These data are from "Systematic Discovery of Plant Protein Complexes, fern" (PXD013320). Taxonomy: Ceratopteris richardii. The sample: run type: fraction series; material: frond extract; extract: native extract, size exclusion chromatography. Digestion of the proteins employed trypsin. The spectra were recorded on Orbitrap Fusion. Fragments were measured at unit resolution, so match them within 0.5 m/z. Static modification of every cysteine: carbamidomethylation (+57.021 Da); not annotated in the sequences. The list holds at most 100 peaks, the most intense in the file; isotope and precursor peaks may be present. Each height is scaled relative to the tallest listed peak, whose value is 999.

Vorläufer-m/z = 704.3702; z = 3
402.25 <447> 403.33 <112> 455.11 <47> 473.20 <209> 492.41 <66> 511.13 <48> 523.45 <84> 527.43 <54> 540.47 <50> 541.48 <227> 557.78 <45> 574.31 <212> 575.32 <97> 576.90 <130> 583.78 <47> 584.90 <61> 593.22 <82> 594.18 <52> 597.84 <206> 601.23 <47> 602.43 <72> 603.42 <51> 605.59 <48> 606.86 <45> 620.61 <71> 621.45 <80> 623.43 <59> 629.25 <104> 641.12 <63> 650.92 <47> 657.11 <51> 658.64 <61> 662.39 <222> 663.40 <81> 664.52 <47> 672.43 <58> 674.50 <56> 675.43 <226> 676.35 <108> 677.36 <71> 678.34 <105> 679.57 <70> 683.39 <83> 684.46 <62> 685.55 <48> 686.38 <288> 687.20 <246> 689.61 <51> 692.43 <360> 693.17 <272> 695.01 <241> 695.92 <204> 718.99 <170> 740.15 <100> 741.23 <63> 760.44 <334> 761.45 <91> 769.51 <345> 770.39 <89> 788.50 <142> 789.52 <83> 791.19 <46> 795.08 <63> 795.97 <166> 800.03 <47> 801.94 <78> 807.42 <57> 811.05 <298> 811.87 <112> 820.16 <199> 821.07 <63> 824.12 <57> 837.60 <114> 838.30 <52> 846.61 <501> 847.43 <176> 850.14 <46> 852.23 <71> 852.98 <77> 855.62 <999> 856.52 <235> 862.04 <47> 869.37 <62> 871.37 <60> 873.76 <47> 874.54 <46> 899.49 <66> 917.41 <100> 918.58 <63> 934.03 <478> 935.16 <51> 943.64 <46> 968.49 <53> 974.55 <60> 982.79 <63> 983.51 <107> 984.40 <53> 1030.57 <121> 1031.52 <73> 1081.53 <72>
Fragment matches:
402.25,y4
473.20,y5
574.31,y6
675.43,y7
788.50,y8
917.41,y9
1030.57,y10
968.49,b9
1081.53,b10
541.48,b10++
597.84,b11++
662.39,b12++
718.99,b13++
769.51,b14++
820.16,b15++
855.62,b16++
899.49,y9-H2O
760.44,b14-H2O++
811.05,b15-H2O++
846.61,b16-H2O++
403.33,y4 isotope
575.32,y6 isotope
676.35,y7 isotope
789.52,y8 isotope
918.58,y9 isotope
1031.52,y10 isotope
Candidate peptides:
1) GRLEDPADNIIELTTAPSAK (secure)
Modifications: none | Calculated monoisotopic mass: 2110.0906 Da | Protein match: Protein arginine N-methyltransferase PRMT10 (KP509_01G072300, A0A8T2VI36) | Location: 364-383 | Taxon: Ceratopteris richardii | Observed mass: 2110.089 Da